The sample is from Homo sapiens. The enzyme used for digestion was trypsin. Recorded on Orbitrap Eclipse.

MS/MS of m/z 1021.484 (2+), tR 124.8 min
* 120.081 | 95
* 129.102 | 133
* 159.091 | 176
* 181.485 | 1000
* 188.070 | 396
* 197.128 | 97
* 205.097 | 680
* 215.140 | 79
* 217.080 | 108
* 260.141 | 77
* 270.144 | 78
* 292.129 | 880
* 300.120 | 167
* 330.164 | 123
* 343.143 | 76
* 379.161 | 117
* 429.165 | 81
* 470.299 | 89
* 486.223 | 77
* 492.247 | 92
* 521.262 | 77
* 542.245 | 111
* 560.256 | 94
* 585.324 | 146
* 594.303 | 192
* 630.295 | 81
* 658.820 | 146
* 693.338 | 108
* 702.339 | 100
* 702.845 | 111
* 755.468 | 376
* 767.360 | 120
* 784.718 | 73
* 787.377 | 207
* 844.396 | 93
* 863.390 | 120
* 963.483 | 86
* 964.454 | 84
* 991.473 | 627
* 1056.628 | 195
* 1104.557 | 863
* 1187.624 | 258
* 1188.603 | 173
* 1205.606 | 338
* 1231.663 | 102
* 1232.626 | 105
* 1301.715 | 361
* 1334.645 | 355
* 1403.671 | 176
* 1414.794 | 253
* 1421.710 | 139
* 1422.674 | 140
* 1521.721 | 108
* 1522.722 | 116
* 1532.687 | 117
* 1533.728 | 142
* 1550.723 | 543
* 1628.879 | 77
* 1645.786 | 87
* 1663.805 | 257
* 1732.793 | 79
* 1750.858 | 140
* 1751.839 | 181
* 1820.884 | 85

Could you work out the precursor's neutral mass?
2040.953 Da = 2 × (m/z − 1.00728).

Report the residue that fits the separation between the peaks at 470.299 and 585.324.
The two peaks differ by 115.025; this matches aspartate (D), residue mass 115.027.

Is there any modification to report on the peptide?
Modifications to report: none.

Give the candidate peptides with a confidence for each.
KIDLDSDGFLTESELSSW - very strong

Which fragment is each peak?
205.097,y1
292.129,y2
379.161,y3
492.247,y4
470.299,b4
585.324,b5
787.377,b7
991.473,b9
1104.557,b10
1205.606,b11
1334.645,b12
1550.723,b14
1663.805,b15
594.303,b11-H2O^2
658.820,b12-H2O^2
1403.671,b13-H2O
702.339,b13-H2O^2
1645.786,b15-H2O
963.483,a9
1522.722,a14
197.128,LT-H2O internal
215.140,LT internal
217.080,ES internal
330.164,SEL internal
120.081,F immonium
159.091,W immonium
702.845,b13-H2O^2 iso1